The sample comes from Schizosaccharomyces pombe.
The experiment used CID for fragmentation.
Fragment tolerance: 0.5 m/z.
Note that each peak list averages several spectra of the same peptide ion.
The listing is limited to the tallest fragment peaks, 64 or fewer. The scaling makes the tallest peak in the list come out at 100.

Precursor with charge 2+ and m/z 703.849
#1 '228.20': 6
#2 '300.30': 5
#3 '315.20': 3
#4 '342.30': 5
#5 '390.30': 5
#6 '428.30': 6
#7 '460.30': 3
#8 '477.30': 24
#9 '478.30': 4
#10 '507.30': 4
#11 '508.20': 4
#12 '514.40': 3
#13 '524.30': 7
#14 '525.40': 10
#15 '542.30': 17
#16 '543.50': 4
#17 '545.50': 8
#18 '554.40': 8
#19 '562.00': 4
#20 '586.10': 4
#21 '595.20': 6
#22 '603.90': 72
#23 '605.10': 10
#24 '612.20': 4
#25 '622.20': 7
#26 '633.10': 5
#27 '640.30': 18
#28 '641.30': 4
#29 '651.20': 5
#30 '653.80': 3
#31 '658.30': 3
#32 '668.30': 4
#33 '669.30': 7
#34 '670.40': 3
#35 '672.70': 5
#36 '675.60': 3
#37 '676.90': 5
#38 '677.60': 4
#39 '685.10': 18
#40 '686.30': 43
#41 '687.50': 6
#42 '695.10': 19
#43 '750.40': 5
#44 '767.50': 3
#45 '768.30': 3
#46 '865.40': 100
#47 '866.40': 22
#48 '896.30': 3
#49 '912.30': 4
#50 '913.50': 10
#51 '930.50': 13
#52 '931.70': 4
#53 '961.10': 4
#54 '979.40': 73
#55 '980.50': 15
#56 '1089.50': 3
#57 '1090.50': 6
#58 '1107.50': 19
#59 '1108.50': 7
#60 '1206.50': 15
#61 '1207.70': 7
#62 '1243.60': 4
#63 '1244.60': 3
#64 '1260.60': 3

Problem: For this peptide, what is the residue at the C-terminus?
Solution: Lysine, symbol K.

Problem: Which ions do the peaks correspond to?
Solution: {"y7+": 865.40, "y8+": 979.40, "y10++": 603.90, "y4+": 477.30, "y7+ iso1": 866.40, "y9+": 1107.50, "p-H2O++": 695.10, "y5+": 640.30, "b5+": 542.30, "y8+ iso1": 980.50, "y10+": 1206.50, "b8+": 930.50, "b5-NH3+": 525.40, "b8-NH3+": 913.50, "y9++": 554.40, "y9-H2O++": 545.50, "y10+ iso1": 1207.70, "y9+ iso1": 1108.50, "b5-H2O+": 524.30, "y9-NH3+": 1090.50, "b4+": 428.30, "y3+": 390.30, "b3+": 300.30, "y5+ iso1": 641.30, "b11-NH3+": 1243.60, "y4+ iso1": 478.30, "b11+": 1260.60, "b7+": 767.50, "y9-H2O+": 1089.50, "b11-NH3+ iso1": 1244.60, "y4-NH3+": 460.30}

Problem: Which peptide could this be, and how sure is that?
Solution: {"TVVQNPQYSNEK": "99%"}

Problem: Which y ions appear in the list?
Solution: y3, y4, y5, y7, y8, y9 and y10.